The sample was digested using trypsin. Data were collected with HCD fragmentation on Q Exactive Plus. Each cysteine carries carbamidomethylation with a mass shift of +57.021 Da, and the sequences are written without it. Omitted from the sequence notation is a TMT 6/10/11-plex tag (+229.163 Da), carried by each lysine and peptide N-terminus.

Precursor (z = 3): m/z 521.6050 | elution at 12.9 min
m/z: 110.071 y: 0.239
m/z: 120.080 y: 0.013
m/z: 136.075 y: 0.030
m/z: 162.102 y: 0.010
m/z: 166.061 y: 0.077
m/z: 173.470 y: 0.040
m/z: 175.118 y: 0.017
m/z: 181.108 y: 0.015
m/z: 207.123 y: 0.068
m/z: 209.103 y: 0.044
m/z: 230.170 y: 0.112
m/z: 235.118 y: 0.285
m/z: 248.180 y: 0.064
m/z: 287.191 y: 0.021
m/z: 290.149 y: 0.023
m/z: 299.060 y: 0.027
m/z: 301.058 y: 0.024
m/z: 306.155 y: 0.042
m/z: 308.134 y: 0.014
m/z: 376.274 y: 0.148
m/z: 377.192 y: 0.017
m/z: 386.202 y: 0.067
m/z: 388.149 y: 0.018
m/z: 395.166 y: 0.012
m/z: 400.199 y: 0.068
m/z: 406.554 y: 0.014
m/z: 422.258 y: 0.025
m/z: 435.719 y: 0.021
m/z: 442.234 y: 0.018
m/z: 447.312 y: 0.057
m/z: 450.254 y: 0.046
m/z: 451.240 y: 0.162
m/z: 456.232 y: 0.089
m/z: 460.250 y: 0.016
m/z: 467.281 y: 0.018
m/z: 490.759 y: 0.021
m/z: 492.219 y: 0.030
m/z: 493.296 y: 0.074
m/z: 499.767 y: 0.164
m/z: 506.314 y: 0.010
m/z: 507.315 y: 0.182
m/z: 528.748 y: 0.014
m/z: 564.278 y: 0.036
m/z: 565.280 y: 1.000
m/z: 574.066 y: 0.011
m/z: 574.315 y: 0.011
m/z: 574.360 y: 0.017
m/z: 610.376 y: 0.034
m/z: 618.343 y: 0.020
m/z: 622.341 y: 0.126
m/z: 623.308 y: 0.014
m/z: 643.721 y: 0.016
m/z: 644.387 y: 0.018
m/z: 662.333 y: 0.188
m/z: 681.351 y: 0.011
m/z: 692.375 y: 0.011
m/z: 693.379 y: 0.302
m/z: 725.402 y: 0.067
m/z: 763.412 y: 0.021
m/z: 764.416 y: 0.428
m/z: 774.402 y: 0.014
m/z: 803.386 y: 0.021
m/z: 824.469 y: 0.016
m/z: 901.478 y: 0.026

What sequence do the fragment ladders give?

In neutral form, the 3+ precursor at m/z 521.6050 has a mass of 1561.793 Da.

The y ladder begins at 19.018 (water plus a proton) and is read from the C-terminus:
y1 376.274: +357.256 = K(+229.16)
y2 507.315: +131.041 = M
y3 622.341: +115.026 = D
y4 693.379: +71.038 = A
y5 764.416: +71.037 = A
y6 901.478: +137.062 = H
Gap from the last y ion to MH+: 661.32 = an open gap

b ions in order from the N-terminus, measured from a proton (1.007):
b1 287.191: +286.184 = G with the terminal +229.16
b2 450.254: +163.063 = Y
b3 565.280: +115.026 = D
b4 662.333: +97.053 = P

The peptide matched here is GYDPHAADMK; its mass is calculated as 1561.796 Da.

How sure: firm, 99%
Assignments:
- 565.280: b(3)
- 764.416: y(5)
- 693.379: y(4)
- 235.118: internal PH
- 110.071: imm(H)
- 662.333: b(4)
- 507.315: y(2)
- 499.767: y(7)++
- 451.240: y(6)++
- 376.274: y(1)
- 622.341: y(3)
- 230.170: cleaved tag
- 400.199: b(5)++
- 207.123: internal PH-CO
- 450.254: b(2)
- 209.103: internal HA
- 306.155: internal PHA
- 136.075: imm(Y)
- 492.219: internal PHAAD
- 901.478: y(6)
- 422.258: a(2)
- 490.759: y(7)-H2O++
- 287.191: b(1)
- 435.719: b(6)++
- 442.234: y(6)-H2O++
- 377.192: internal PHAA
- 181.108: internal HA-CO
- 528.748: b(8)++
- 395.166: internal HAAD